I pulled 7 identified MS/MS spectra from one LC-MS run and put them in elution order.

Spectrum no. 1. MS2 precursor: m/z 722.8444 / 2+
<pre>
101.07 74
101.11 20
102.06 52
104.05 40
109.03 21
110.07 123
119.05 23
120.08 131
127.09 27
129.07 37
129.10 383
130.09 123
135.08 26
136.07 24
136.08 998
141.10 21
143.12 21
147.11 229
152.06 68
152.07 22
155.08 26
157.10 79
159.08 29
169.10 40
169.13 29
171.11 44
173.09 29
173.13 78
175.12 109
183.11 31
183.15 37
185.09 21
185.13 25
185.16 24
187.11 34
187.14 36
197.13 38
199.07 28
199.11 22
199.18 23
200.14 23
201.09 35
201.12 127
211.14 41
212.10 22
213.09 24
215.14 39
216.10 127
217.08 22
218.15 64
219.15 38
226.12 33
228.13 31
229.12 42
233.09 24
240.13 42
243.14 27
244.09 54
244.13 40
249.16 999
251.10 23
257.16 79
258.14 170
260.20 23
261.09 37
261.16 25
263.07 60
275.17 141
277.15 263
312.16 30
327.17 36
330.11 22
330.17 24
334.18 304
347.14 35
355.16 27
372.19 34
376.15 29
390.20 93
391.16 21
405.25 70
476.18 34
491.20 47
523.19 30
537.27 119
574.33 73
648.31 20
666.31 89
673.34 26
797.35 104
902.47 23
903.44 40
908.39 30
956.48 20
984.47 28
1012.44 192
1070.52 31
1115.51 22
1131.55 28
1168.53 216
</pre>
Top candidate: YIGVSQMEFDQK (very high, 99%)
Labelled peaks: y1 at 147.11, y2 at 275.17, y3 at 390.20, y4 at 537.27, y5 at 666.31, y6 at 797.35, y8 at 1012.44, y10 at 1168.53, b2 at 277.15, b3 at 334.18, y1-18 at 129.10, y1-17 at 130.09, y2-18 at 257.16, y2-17 at 258.14, y3-18 at 372.19, a2 at 249.16, int. IG-28 at 143.12, int. GV at 157.10, int. VS-18 at 169.10, int. IG at 171.11, int. VS at 187.11, int. SQ at 216.10, int. GVS-18 at 226.12, int. ME-28 at 233.09, int. DQ at 244.09, int. GVS at 244.13, int. ME at 261.09, int. SQM at 347.14, int. SQME at 476.18, imm. Q at 101.07, imm. K at 101.11, imm. E at 102.06, imm. M at 104.05, imm. F at 120.08, imm. Y at 136.08

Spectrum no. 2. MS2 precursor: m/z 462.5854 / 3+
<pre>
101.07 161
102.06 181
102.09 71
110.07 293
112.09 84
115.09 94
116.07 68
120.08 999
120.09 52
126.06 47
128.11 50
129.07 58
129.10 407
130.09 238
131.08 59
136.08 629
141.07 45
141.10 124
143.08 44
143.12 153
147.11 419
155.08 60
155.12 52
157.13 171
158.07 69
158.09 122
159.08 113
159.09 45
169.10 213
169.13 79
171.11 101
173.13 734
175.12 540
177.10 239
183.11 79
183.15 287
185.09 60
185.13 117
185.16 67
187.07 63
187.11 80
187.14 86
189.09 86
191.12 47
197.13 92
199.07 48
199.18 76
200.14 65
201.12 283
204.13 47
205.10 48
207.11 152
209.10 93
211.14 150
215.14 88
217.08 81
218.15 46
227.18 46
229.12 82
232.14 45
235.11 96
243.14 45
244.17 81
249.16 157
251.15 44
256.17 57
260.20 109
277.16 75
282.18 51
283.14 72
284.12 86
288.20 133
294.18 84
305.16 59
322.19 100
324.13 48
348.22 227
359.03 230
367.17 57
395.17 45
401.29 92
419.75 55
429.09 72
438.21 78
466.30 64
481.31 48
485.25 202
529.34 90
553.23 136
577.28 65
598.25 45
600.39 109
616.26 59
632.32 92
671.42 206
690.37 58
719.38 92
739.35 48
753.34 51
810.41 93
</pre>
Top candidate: TPSENSVAAQLLR (high, 90%)
Labelled peaks: y1 at 175.12, y2 at 288.20, y3 at 401.29, y4 at 529.34, y5 at 600.39, y6 at 671.42, b6 at 616.26, y1-17 at 158.09, b6-18 at 598.25, a2 at 171.11, imm. Q at 101.07, imm. E at 102.06, imm. R-17 at 112.09

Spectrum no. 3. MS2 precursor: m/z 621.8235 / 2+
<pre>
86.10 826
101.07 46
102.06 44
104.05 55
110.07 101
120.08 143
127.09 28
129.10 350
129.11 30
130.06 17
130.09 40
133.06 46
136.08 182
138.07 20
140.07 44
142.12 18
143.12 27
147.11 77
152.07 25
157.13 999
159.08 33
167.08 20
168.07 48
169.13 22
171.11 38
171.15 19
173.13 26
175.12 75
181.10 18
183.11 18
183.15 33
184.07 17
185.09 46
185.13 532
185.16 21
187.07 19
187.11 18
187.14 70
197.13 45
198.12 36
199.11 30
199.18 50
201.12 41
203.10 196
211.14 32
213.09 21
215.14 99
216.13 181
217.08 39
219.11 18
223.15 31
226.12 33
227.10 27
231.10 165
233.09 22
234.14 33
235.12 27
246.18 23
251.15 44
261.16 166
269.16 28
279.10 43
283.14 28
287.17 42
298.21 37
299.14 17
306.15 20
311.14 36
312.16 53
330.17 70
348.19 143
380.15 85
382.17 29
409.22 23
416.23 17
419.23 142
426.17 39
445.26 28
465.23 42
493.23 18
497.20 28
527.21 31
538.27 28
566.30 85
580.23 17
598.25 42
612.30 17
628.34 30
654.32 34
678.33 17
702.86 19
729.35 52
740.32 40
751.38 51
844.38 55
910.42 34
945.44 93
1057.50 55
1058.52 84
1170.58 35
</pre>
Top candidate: AILTDYFASKN (very high, 99%)
Labelled peaks: y1 at 133.06, y2 at 261.16, y3 at 348.19, y4 at 419.23, y5 at 566.30, y6 at 729.35, y7 at 844.38, y8 at 945.44, y9 at 1058.52, b2 at 185.13, b3 at 298.21, a2 at 157.13, int. AS at 159.08, int. LT-28 at 187.14, int. LT-18 at 197.13, int. SK-18 at 198.12, int. LT at 215.14, int. SK at 216.13, int. TD at 217.08, int. FA at 219.11, int. ASK-18 at 269.16, int. DY at 279.10, int. YF-28 at 283.14, int. ASK at 287.17, int. FAS at 306.15, int. YF at 311.14, int. LTD-18 at 312.16, int. LTD at 330.17, int. TDY at 380.15, int. YFA at 382.17, int. DYF at 426.17, int. LTDY at 493.23, int. DYFA at 497.20, int. TDYF at 527.21, imm. L/I at 86.10, imm. F at 120.08, imm. Y at 136.08

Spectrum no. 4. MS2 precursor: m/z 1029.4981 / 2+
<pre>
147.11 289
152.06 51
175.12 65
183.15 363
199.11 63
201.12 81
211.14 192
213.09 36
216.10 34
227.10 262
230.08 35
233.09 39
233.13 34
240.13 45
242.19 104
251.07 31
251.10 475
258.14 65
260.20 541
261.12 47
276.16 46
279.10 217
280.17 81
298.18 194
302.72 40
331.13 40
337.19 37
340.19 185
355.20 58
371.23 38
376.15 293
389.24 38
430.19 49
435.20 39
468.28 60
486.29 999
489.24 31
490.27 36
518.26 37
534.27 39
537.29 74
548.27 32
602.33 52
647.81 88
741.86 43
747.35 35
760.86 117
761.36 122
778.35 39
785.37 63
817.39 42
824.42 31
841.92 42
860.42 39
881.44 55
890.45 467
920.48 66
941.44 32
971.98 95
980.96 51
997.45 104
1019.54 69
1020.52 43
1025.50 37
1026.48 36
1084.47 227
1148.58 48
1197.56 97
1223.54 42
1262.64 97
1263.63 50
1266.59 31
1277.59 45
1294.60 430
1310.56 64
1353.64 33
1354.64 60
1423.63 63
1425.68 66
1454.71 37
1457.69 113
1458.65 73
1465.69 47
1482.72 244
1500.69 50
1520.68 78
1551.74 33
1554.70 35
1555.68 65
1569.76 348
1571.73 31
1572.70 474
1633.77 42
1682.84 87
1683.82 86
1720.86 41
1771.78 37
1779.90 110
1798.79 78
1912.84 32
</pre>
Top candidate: DYPLSGYNEVRYDPELK (very high, 99%)
Labelled peaks: y1 at 147.11, y2 at 260.20, y3 at 389.24, y4 at 486.29, y7 at 920.48, y8 at 1019.54, y9 at 1148.58, y10 at 1262.64, y11 at 1425.68, y12 at 1482.72, y12^2 at 741.86, y13 at 1569.76, y13^2 at 785.37, y14 at 1682.84, y14^2 at 841.92, y15 at 1779.90, y15^2 at 890.45, y16^2 at 971.98, b2 at 279.10, b3 at 376.15, b4 at 489.24, b11 at 1294.60, b11^2 at 647.81, b12 at 1457.69, b13 at 1572.70, b15 at 1798.79, y2-18 at 242.19, y3-18 at 371.23, y4-18 at 468.28, y6-17 at 747.35, y12-17 at 1465.69, y13-18 at 1551.74, y15-18^2 at 881.44, b11-17 at 1277.59, b13-18 at 1554.70, b13-17 at 1555.68, a2 at 251.10, int. PL-28 at 183.15, int. PE-28 at 199.11, int. LS at 201.12, int. PL at 211.14, int. DP at 213.09, int. PE at 227.10, int. YP-28 at 233.13, int. LSG-18 at 240.13, int. LSG at 258.14, int. YP at 261.12, int. PLS-18 at 280.17, int. PLS at 298.18, int. PEL at 340.19, int. PLSG at 355.20, int. RYD at 435.20, int. PLSGY at 518.26, int. VRYD at 534.27

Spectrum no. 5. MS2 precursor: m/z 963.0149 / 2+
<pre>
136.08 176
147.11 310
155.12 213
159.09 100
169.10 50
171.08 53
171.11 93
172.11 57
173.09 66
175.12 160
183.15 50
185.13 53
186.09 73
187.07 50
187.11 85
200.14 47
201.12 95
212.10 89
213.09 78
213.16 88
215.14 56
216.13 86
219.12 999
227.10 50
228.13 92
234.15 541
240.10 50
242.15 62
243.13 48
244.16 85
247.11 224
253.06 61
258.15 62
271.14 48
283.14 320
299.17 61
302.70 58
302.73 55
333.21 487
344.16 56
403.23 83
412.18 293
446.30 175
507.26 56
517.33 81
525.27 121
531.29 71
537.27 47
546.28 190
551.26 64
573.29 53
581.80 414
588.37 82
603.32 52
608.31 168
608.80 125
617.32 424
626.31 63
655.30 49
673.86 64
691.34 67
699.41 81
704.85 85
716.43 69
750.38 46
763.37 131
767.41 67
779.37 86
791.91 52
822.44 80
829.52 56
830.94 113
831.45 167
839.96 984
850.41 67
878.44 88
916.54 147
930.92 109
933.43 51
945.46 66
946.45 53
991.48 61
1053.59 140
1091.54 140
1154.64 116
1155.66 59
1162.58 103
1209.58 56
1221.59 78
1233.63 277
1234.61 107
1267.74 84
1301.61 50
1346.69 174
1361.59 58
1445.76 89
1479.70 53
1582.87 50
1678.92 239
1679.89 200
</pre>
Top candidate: M[Oxidation]VPGQELTHSIQAAIVSK (very high, 99%)
Labelled peaks: y1 at 147.11, y2 at 234.15, y3 at 333.21, y4 at 446.30, y5 at 517.33, y6 at 588.37, y7 at 716.43, y8 at 829.52, y9 at 916.54, y10 at 1053.59, y11 at 1154.64, y12 at 1267.74, y16 at 1678.92, y16^2 at 839.96, b2 at 247.11, b3 at 344.16, b11 at 1209.58, b13^2 at 704.85, b14 at 1479.70, y2-18 at 216.13, y7-17 at 699.41, y16-18^2 at 830.94, y16-17^2 at 831.45, b9-18 at 991.48, a2 at 219.12, int. VS-18 at 169.10, int. AI at 185.13, int. GQ at 186.09, int. VS at 187.11, int. SI at 201.12, int. IV at 213.16, int. LT at 215.14, int. IQ at 242.15, int. EL at 243.13, int. QAA at 271.14, int. PGQ at 283.14, int. PGQE at 412.18, int. PGQEL at 525.27

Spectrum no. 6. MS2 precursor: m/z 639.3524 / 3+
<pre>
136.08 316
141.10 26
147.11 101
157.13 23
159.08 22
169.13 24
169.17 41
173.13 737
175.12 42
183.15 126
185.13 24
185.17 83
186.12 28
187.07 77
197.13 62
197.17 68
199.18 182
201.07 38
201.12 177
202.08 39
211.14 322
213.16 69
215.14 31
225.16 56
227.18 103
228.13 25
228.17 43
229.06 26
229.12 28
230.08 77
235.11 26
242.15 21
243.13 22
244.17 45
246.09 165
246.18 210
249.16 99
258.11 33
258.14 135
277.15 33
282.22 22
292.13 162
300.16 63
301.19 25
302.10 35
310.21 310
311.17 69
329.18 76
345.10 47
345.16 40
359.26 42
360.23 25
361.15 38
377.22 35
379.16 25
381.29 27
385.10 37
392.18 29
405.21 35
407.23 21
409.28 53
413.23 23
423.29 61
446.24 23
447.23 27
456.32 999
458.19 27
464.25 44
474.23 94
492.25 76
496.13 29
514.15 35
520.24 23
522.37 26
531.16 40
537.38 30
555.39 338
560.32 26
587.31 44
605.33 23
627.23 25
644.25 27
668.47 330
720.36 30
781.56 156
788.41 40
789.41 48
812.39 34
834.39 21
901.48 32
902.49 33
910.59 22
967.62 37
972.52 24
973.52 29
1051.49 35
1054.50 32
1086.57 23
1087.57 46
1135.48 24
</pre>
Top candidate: SIGAYIDNDGEIIVPLVK (very high, 99%)
Labelled peaks: y1 at 147.11, y2 at 246.18, y3 at 359.26, y4 at 456.32, y5 at 555.39, y6 at 668.47, y7 at 781.56, y8 at 910.59, y9 at 967.62, b2 at 201.12, b3 at 258.14, b4 at 329.18, b5 at 492.25, b6 at 605.33, b7 at 720.36, b11 at 1135.48, y2-18 at 228.17, b4-18 at 311.17, b5-18 at 474.23, b6-18 at 587.31, a2 at 173.13, a4 at 301.19, a5 at 464.25, int. GE-28 at 159.08, int. VP-28 at 169.13, int. PL-28 at 183.15, int. IV-28 at 185.17, int. GE at 187.07, int. VP at 197.13, int. II-28 at 199.18, int. DN-28 at 202.08, int. PL at 211.14, int. IV at 213.16, int. EI-28 at 215.14, int. II at 227.18, int. ID at 229.12, int. DN at 230.08, int. AY at 235.11, int. IGA at 242.15, int. EI at 243.13, int. YI-28 at 249.16, int. YI at 277.15, int. GAY at 292.13, int. GEI at 300.16, int. DGE at 302.10, int. IVP at 310.21, int. DND at 345.10, int. YID at 392.18, int. IGAY at 405.21, int. VPLV at 409.28, int. IIVP at 423.29, int. IDND at 458.19, imm. Y at 136.08

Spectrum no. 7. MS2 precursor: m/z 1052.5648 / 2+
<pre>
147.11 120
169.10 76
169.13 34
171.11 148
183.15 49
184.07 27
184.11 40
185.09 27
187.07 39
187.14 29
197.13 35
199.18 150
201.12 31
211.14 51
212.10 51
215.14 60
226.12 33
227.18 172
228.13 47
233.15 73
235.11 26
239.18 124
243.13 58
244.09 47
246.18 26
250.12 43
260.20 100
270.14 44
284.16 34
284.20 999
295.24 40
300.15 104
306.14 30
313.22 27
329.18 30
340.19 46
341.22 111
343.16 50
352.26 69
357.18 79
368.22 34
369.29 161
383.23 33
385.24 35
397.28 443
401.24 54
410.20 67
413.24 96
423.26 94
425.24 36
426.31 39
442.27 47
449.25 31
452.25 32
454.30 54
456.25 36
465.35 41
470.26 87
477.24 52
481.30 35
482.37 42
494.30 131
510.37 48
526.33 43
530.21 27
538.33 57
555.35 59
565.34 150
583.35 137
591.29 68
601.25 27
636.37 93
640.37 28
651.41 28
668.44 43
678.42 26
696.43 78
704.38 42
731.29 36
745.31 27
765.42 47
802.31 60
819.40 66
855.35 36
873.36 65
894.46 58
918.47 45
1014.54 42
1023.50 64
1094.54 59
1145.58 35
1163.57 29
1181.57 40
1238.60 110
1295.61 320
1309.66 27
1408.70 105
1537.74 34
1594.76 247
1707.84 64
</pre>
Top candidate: GIILIGEIGGSAEEEAAAYLK (very high, 99%)
Labelled peaks: y1 at 147.11, y2 at 260.20, y3 at 423.26, y4 at 494.30, y5 at 565.34, y6 at 636.37, y7 at 765.42, y8 at 894.46, y9 at 1023.50, y10 at 1094.54, y11 at 1181.57, y11^2 at 591.29, y12 at 1238.60, y13 at 1295.61, y14 at 1408.70, y15 at 1537.74, y16 at 1594.76, y17 at 1707.84, b2 at 171.11, b3 at 284.20, b4 at 397.28, b5 at 510.37, b7 at 696.43, b7-18 at 678.42, a4 at 369.29, a5 at 482.37, a7 at 668.44, int. GE at 187.07, int. II-28 at 199.18, int. EI-28 at 215.14, int. II at 227.18, int. IGG at 228.13, int. AY at 235.11, int. EI at 243.13, int. IGE at 300.15, int. AAY at 306.14, int. EAAA at 343.16, int. GEIG at 357.18, int. LIGE at 413.24

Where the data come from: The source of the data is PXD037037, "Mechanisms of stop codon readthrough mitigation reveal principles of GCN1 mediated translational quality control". The study covers Caenorhabditis elegans and Homo sapiens. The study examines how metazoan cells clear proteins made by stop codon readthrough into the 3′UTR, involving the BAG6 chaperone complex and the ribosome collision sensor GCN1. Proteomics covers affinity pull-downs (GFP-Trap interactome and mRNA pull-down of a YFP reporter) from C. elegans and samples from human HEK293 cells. Peptides were produced with trypsin as the protease. These are HCD spectra acquired on Q Exactive HF.